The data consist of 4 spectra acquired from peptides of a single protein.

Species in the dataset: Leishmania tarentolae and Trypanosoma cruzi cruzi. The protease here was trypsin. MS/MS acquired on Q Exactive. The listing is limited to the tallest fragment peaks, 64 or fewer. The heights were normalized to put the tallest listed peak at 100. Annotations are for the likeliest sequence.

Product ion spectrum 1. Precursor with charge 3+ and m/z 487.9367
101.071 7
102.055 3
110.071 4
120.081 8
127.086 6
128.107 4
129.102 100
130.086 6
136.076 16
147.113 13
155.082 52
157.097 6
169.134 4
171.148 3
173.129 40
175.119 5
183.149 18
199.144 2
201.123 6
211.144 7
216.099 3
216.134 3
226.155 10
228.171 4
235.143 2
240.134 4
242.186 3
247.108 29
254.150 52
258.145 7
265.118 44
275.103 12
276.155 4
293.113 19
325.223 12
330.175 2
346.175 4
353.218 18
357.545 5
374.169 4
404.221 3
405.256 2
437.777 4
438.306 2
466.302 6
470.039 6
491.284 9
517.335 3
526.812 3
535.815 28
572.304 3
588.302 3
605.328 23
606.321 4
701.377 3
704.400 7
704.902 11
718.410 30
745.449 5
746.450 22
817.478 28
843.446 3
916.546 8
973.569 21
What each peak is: {"129.102": "y1-H2O", "254.150": "int. VPG", "265.118": "a2", "718.410": "y6", "535.815": "y10²⁺", "817.478": "y7", "605.328": "y5", "973.569": "y9", "293.113": "b2", "353.218": "int. VPGV", "136.076": "immonium Y", "147.113": "y1", "275.103": "b2-H2O", "491.284": "y4", "916.546": "y8", "258.145": "y2-H2O", "466.302": "int. PGVVL", "130.086": "y1-NH3", "357.545": "y10³⁺", "276.155": "y2", "374.169": "b3-H2O", "102.055": "a1", "588.302": "y5-NH3", "526.812": "y10-H2O²⁺", "701.377": "y6-NH3", "330.175": "int. NSK"}
Putative peptide: EYVPGVVLNSKEK [high]

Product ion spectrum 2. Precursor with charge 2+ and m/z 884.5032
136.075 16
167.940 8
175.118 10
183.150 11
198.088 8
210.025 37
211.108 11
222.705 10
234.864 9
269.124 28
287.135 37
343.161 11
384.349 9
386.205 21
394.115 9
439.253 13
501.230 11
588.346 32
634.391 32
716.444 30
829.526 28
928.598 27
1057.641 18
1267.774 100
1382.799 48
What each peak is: {"1267.774": "y12", "1382.799": "y13", "287.135": "b3", "588.346": "y6", "634.391": "y12²⁺", "716.444": "y7", "269.124": "b3-H2O", "829.526": "y8", "928.598": "y9", "386.205": "b4", "1057.641": "y10", "439.253": "int. PLEV", "343.161": "int. QVD", "501.230": "b5", "175.118": "y1"}
Putative peptide: ASQVDPLEVLKAAVATR [high]

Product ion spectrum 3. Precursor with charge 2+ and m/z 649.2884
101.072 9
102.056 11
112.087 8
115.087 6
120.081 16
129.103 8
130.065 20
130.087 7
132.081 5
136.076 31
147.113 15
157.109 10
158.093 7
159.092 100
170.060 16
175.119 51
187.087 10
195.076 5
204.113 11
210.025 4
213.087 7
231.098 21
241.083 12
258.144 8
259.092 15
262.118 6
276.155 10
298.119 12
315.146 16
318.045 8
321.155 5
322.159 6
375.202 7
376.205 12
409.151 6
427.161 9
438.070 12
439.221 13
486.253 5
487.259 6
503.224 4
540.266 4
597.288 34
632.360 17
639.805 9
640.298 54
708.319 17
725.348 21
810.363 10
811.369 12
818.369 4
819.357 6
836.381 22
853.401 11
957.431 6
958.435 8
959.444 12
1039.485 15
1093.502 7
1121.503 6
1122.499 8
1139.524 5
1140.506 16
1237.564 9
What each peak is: {"159.092": "immonium W", "597.288": "y5", "136.076": "immonium Y", "836.381": "y7-NH3", "231.098": "a2", "725.348": "y6", "708.319": "y6-NH3", "315.146": "int. WQ", "259.092": "b2", "147.113": "y1", "1039.485": "y8", "439.221": "y3", "241.083": "b2-H2O", "102.056": "a1", "853.401": "y7", "276.155": "y2", "427.161": "b3-H2O", "101.072": "immonium Q", "258.144": "y2-H2O", "129.103": "y1-H2O", "130.087": "y1-NH3", "540.266": "y4"}
Putative peptide: EEWQQGTYEK [high]

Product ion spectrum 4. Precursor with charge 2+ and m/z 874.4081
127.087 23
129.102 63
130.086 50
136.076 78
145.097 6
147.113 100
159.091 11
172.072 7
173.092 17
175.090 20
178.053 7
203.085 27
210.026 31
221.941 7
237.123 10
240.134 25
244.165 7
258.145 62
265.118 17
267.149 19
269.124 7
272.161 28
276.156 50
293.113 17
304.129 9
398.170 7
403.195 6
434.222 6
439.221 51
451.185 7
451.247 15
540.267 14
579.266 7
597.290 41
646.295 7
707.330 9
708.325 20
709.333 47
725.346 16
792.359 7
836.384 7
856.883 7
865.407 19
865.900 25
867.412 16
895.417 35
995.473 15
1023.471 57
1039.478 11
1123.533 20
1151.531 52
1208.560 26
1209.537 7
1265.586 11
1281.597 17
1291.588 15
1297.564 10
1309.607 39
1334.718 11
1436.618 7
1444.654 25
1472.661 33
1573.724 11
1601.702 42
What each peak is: {"147.113": "y1", "136.076": "immonium Y", "129.102": "y1-H2O", "258.145": "y2-H2O", "1023.471": "b7", "1151.531": "b8", "439.221": "y3", "130.086": "y1-NH3", "276.156": "y2", "709.333": "b5", "1601.702": "b12", "597.290": "y5", "1309.607": "b10", "895.417": "b6", "1472.661": "b11", "1208.560": "b9", "865.900": "p-NH3²⁺", "1123.533": "a8", "708.325": "y6-NH3", "267.149": "a2", "865.407": "p-H2O²⁺", "293.113": "int. YE", "1281.597": "a10", "265.118": "int. TY", "867.412": "a6", "725.346": "y6", "995.473": "a7", "451.247": "b3", "1291.588": "b10-H2O", "540.267": "y4", "1039.478": "y8", "159.091": "immonium W", "1297.564": "y10", "237.123": "int. TY-CO", "707.330": "y6-H2O", "646.295": "b10-H2O²⁺", "792.359": "b12-H2O²⁺", "451.185": "int. GTYE", "836.384": "y7-NH3", "434.222": "b3-NH3"}
Putative peptide: FFREEWQQGTYEK [high]

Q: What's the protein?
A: Uncharacterized protein (LtaPh_2624200, A0A640KK23, Leishmania tarentolae).

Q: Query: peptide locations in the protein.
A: EYVPGVVLNSKEK (45-57), ASQVDPLEVLKAAVATR (74-90), FFREEWQQGTYEK (116-128), EEWQQGTYEK (119-128).

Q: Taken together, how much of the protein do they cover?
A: 43 of 267 amino acid residues (16%).